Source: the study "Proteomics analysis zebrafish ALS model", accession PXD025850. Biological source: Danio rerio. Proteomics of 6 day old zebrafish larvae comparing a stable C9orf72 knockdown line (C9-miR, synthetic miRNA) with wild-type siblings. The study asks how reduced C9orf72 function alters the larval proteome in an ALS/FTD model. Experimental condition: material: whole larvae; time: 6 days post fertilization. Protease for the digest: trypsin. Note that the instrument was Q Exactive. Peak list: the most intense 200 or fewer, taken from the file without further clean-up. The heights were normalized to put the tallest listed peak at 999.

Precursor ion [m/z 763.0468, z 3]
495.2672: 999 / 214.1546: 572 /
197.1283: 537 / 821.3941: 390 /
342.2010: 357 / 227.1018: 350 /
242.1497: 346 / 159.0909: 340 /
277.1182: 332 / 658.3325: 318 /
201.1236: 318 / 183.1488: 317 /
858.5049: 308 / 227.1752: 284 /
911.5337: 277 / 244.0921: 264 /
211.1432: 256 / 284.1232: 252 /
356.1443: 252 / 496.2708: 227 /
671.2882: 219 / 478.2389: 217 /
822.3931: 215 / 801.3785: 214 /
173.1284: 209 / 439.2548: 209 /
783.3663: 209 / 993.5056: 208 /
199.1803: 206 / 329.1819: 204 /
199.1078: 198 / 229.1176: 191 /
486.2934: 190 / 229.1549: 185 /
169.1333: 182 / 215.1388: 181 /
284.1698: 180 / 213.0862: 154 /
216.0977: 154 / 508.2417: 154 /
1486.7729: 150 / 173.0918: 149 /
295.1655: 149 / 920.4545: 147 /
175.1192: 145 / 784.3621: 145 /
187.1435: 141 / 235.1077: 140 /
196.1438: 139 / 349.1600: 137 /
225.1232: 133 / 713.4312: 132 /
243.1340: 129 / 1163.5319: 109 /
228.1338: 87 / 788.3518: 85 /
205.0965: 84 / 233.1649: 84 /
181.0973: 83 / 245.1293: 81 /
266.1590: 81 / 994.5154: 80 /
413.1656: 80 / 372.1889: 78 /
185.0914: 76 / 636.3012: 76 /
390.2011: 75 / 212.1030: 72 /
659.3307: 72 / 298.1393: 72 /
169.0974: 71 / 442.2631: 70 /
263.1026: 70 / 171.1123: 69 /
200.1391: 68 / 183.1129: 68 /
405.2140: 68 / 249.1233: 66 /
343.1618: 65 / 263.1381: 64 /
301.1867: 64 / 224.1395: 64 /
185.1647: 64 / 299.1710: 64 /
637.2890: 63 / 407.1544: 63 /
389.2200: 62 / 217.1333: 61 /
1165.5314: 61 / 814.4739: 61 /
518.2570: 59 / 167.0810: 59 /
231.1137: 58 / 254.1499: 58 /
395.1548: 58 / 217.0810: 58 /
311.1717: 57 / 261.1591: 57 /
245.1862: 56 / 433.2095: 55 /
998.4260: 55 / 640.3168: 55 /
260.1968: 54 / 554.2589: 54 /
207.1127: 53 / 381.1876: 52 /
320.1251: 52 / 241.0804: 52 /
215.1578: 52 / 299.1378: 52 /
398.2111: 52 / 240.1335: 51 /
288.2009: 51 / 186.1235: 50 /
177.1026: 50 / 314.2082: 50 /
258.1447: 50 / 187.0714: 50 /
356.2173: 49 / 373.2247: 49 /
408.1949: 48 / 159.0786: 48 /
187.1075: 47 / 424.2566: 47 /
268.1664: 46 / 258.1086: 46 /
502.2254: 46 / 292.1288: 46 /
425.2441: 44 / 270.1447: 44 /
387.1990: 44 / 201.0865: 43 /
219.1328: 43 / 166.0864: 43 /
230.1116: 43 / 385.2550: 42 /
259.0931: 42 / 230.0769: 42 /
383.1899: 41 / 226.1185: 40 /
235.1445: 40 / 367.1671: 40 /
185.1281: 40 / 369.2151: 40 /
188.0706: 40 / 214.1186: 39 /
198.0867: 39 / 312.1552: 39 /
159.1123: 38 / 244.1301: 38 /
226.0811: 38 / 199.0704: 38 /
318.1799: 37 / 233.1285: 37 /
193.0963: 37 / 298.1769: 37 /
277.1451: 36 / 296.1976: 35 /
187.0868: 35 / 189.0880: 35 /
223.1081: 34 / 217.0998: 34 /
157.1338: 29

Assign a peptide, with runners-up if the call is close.
QLGPEEFPLIDQVYYPNHK
Reliability: good

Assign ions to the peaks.
ion	m/z
y4	495.2672
a2	214.1546
y6	821.3941
internal LID	342.2010
b2	242.1497
y5	658.3325
internal GPE	284.1232
internal PEE	356.1443
y4 M+1	496.2708
y4-17	478.2389
y6 M+1	822.3931
b7	801.3785
internal PLID	439.2548
b7-18	783.3663
b9-18	993.5056
y2	284.1698
b5-17	508.2417
y12	1486.7729
y7	920.4545
internal PNH	349.1600
b2-17	225.1232
y9	1163.5319
y2-18	266.1590
b9-18 M+1	994.5154
internal GPEE	413.1656
b6-18	636.3012
y5 M+1	659.3307
internal DQV	343.1618
b2-18	224.1395
b3	299.1710
b6-17	637.2890
internal QVYY	554.2589
y3-17	381.1876
a2 M+1	215.1578
y3	398.2111
internal LGP	268.1664

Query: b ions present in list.
b2, b3 and b7.

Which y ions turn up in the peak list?
y2, y3, y4, y5, y6, y7, y9 and y12.